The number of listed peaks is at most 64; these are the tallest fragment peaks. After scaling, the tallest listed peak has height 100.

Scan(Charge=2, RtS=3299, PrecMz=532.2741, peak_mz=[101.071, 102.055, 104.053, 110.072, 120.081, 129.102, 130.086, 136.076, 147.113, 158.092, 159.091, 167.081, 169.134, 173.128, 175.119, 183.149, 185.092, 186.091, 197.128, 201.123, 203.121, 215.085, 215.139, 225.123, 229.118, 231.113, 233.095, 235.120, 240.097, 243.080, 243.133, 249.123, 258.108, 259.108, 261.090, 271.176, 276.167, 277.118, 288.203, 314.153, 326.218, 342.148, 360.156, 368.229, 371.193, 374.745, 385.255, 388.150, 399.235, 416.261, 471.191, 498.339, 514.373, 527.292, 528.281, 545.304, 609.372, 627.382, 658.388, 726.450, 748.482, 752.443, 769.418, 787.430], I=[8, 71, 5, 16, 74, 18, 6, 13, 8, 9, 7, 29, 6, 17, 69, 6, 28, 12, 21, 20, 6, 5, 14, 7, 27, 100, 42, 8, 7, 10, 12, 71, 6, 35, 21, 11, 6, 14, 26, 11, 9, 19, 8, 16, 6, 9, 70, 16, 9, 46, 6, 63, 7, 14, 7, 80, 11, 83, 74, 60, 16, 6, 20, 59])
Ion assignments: y1 at 175.119, y2 at 288.203, y3 at 416.261, y4 at 545.304, y5 at 658.388, y6 at 787.430, b2 at 277.118, y1-NH3 at 158.092, y2-NH3 at 271.176, y3-NH3 at 399.235, y4-H2O at 527.292, y4-NH3 at 528.281, y6-H2O at 769.418, b2-H2O at 259.108, b3-H2O at 388.150, a1 at 102.055, a2 at 249.123, internal EL-CO at 215.139, internal EL-H2O at 225.123, internal EQ-H2O at 240.097, internal EL at 243.133, internal EQ at 258.108, internal LEQ at 371.193, immonium Q at 101.071, immonium F at 120.081
Plausible peptides:
1. EFELEQLR (prob. 0.99)
Molecular formula: C47H74N12O16
Error: -0.9 ppm
Intensity explained: 48%
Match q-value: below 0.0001
Taxon: Drosophila melanogaster
Observed mass: 1062.534 Da
Stretches of unproven order: E1-F2

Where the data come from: Organism of origin: Drosophila melanogaster. The enzyme used for digestion was trypsin. The measurements used Q Exactive as the mass spectrometer and HCD for fragmentation.